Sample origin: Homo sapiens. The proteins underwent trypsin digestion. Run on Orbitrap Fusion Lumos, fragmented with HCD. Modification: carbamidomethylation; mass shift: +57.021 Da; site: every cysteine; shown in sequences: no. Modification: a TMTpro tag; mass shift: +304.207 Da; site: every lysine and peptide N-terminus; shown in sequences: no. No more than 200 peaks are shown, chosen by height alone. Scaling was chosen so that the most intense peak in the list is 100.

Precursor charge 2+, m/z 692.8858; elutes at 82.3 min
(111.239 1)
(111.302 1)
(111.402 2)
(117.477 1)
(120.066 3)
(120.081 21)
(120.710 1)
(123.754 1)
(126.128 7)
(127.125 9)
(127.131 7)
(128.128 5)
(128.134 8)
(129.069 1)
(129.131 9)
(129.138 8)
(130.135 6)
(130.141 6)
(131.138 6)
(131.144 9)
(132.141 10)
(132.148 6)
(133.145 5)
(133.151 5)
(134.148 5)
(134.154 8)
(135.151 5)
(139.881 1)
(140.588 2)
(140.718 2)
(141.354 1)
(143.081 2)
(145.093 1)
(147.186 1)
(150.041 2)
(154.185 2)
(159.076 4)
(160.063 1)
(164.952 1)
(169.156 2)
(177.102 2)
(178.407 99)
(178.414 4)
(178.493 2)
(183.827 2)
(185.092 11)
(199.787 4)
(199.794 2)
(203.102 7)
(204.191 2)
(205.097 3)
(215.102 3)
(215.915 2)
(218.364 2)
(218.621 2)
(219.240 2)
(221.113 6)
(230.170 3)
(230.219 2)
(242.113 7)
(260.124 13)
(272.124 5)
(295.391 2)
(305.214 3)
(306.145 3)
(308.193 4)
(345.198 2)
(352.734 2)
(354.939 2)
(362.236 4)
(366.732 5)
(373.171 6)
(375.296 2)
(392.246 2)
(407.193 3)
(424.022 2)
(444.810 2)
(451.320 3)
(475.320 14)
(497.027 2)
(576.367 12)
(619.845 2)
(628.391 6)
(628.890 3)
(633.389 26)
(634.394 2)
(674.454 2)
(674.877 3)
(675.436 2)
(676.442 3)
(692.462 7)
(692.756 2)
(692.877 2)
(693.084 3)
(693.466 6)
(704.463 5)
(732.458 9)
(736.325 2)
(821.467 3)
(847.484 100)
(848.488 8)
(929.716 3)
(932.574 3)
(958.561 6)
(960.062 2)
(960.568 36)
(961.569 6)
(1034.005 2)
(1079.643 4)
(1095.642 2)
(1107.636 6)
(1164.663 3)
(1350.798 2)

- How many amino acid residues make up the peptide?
  A total of 11 residues.

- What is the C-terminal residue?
  T, that is, threonine.

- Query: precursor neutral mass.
  The m/z less the proton mass (1.00728), all multiplied by 2, is 1383.757 Da.

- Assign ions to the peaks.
  y1: 120.066
Imm-F: 120.081
reporter ion: 126.128
reporter ion: 127.125
reporter ion: 127.131
reporter ion: 128.128
reporter ion: 128.134
reporter ion: 129.131
reporter ion: 129.138
reporter ion: 130.135
reporter ion: 130.141
reporter ion: 131.138
reporter ion: 131.144
reporter ion: 132.141
reporter ion: 132.148
reporter ion: 133.145
reporter ion: 133.151
reporter ion: 134.148
reporter ion: 134.154
reporter ion: 135.151
internal TG: 159.076
internal FG-CO: 177.102
y2-H2O: 203.102
internal FG: 205.097
internal VD: 215.102
y2: 221.113
y3-H2O: 260.124
internal GVD: 272.124
tag ion: 305.214
internal FGT: 306.145
b1: 362.236
internal TGVD: 373.171
y4-H2O: 407.193
b2: 475.320
b3: 576.367
b4: 633.389
b4 iso1: 634.394
a5: 704.463
b5: 732.458
b6: 847.484
b6 iso1: 848.488
a7: 932.574
b7: 960.568
b7 iso1: 961.569
a8: 1079.643
b8: 1107.636
b9: 1164.663

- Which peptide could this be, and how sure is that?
  GITGVDLFGTT
Confidence: 0.99

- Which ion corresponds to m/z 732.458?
  The annotation at m/z 732.458 is b5, which stands for the first 5 residues (GITGV), charge 1+.

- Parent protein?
  Coatomer subunit alpha (COPA, P53621), residues 183 to 193.

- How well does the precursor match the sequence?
  The theoretical value, m/z 692.8858, yields a relative error of 0.0 ppm.